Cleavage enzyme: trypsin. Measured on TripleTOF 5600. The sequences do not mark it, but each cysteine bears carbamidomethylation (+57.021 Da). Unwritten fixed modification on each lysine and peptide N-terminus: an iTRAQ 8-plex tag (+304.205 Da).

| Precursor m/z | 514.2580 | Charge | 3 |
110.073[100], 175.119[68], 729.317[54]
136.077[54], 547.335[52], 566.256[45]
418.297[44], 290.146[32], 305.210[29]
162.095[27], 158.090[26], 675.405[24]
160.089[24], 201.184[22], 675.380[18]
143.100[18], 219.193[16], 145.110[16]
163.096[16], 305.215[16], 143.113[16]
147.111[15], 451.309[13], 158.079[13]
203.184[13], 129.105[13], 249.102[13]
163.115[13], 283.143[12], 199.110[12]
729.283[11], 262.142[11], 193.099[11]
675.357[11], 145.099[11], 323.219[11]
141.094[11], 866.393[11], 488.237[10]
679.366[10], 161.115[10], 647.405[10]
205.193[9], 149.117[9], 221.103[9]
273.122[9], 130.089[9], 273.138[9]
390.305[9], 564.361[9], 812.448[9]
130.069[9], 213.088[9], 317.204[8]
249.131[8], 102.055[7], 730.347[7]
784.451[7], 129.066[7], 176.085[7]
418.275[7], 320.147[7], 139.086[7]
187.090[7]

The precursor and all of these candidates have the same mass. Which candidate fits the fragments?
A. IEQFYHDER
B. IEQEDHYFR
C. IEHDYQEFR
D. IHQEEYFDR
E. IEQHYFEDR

Final answer: E, IEQHYFEDR. Totals of matched b and y ions: 5 for A, 5 for B, 4 for C, 5 for D and 9 for E.

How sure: secure, 99%
Identified fragments: 175.119 (y1); 290.146 (y2); 566.256 (y4); 729.317 (y5); 866.393 (y6); 418.297 (b1); 547.335 (b2); 675.405 (b3); 812.448 (b4); 158.090 (y1-NH3); 273.122 (y2-NH3); 390.305 (a1); 647.405 (a3); 102.055 (immonium E); 110.073 (immonium H); 136.077 (immonium Y); 305.215 (tag ion)